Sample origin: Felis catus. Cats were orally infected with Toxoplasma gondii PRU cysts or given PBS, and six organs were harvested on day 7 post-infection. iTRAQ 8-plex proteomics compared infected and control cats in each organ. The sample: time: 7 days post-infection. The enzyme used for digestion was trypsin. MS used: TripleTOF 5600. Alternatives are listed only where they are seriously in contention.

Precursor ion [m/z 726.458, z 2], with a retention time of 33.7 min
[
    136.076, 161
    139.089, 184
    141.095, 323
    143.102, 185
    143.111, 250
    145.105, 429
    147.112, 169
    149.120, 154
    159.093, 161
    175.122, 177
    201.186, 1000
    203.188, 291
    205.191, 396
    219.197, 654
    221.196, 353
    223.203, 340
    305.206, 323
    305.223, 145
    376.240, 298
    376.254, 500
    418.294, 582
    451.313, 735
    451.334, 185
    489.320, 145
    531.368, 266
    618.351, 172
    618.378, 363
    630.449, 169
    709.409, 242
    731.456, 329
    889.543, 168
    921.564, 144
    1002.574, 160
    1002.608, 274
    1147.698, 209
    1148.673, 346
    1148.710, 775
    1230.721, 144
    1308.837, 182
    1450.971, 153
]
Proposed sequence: [iTRAQ8plex]-LIVIEEK[iTRAQ8plex]
Confidence in the match: 80%
Alternative assignments: something else, probability 20%
Precursor neutral mass: 1450.901 Da
Interpreted peaks: 451.31 (y1); 709.41 (y3); 921.56 (y5); 418.29 (b1); 630.45 (b3)